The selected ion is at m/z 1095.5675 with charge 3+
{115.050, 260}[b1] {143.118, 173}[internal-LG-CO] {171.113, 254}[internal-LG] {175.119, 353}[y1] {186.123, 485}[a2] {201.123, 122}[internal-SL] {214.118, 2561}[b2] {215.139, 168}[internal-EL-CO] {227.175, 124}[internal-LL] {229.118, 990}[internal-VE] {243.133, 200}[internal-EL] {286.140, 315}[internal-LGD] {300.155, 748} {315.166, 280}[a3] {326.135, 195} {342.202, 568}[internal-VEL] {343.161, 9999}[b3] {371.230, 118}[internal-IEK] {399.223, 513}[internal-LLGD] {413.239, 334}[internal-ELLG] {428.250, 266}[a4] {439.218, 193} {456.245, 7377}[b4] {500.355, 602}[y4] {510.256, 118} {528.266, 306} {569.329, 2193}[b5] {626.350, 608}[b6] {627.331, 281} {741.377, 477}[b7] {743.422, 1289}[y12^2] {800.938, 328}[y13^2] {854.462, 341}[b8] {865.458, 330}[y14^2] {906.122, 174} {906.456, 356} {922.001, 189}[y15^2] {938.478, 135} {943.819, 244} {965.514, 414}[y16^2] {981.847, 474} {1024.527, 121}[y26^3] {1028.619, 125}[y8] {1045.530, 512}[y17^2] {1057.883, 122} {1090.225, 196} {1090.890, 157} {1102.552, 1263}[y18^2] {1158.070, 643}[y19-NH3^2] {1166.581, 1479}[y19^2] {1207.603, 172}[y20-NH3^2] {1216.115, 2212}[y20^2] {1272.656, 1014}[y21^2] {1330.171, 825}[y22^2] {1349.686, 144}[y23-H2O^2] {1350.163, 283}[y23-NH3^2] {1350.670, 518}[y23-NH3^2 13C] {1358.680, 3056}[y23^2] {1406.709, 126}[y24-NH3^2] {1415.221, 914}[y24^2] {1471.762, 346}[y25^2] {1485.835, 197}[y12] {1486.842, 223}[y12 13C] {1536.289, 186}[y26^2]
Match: (carb)-AVELLGDIVQNC(cam)SLEDSQIEKERDVILR [confident, 99%]
Formula: C138H234N40O50S | Theoretical neutral mass: 3283.6718 Da | Precursor error: +2.7 ppm | Share of listed intensity explained: 93% | Backbone bonds with an ion: 19 of 27 | Protein match: Cytochrome b-c1 complex subunit 1, mitochondrial (UQCRC1, P31930) | Protein positions: 143-170 | Organism: Homo sapiens | Neutral mass: 3283.681 Da | Residues the ladder does not order: S17-E20, K21-D24, V25-L27

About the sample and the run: The sample was obtained from Homo sapiens. Experimental condition: clinical group: histologically normal; time: fetal; material: ovary; extract: basic reversed-phase peptide fractionation; method: basic reversed-phase fractionation, LTQ Orbitrap Velos; fraction: 21. The digest was prepared with trypsin. The data were collected using HCD fragmentation.